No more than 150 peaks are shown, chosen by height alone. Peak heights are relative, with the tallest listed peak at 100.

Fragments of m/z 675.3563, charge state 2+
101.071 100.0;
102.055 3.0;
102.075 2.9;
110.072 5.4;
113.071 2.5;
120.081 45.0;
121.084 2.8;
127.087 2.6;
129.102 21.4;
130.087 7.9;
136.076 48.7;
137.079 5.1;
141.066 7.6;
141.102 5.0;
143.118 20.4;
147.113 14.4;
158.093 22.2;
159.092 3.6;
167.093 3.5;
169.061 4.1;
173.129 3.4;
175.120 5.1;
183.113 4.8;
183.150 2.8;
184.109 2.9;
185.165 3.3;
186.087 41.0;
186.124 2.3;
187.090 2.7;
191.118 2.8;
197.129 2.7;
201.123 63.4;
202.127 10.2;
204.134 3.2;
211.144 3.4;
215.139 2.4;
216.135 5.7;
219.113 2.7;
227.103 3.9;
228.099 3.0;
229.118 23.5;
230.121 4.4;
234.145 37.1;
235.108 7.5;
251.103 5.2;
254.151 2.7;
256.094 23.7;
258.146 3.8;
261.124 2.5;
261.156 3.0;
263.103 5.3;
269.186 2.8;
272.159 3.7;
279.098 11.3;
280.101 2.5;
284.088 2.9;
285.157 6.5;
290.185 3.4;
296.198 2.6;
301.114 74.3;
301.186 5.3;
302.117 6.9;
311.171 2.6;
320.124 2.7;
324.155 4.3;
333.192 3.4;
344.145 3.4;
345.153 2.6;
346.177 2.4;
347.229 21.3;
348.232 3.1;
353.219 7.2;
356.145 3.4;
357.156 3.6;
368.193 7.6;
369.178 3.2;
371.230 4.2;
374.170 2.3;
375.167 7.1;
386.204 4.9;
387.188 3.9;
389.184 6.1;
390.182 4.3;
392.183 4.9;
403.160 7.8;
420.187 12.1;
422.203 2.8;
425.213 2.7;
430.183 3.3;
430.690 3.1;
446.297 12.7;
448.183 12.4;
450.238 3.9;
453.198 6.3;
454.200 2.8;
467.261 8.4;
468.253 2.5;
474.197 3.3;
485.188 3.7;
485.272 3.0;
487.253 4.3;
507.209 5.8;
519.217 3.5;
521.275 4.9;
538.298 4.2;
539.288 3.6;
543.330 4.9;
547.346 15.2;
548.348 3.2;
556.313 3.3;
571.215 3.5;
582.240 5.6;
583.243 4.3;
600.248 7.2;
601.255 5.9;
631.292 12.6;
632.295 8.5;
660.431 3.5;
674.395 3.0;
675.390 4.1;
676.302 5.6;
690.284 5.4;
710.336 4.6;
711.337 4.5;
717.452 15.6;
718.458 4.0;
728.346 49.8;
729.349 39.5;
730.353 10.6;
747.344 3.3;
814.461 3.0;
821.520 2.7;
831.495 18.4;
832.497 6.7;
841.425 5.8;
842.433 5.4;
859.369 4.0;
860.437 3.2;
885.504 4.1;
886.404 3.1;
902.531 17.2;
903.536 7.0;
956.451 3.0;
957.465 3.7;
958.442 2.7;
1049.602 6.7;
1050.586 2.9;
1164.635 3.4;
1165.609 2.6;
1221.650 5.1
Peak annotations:
147.113	y1
234.145	y2
347.229	y3
446.297	y4
547.346	y5
660.431	y6
717.452	y7
831.495	y8
902.531	y9
1049.602	y10
1164.635	y11
1221.650	y12
186.087	b2
301.114	b3
448.183	b4
519.217	b5
690.284	b7
129.102	y1-H2O
130.087	y1-NH3
216.135	y2-H2O
814.461	y8-NH3
885.504	y9-NH3
886.404	b9-H2O
101.071	a1
158.093	a2
420.187	a4
173.129	internal TV-CO
183.113	internal TV-H2O
191.118	internal FA-CO
197.129	internal LT-H2O
201.123	internal TV
215.139	internal LT
219.113	internal FA
235.108	internal DF-CO
254.151	internal GLT-H2O
263.103	internal DF
272.159	internal GLT
285.157	internal NGL
320.124	internal GDF
371.230	internal GLTV
386.204	internal NGLT
120.081	imm F
102.075	a1+i
121.084	imm F+i
187.090	b2+i
202.127	internal TV+i
302.117	b3+i
348.232	y3+i
548.348	y5+i
718.458	y7+i
832.497	y8+i
903.536	y9+i
Suggested sequence: (+57.02)-AGDFANGLTVISK (0.85)
Precursor error: -0.5 ppm
Matched intensity: 54%
Bond coverage: 12 of 12
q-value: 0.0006
Precursor neutral mass: 1348.698 Da
Order taken from the database: none

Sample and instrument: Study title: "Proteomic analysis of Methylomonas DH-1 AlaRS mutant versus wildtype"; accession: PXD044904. The sample was prepared from Methylomonas sp. Experimental condition: strain: DH-1; material: cells; medium: nitrate mineral salts medium with 20% methane. Proteins were digested with trypsin. Instrument: Q Exactive Plus; fragmentation: HCD.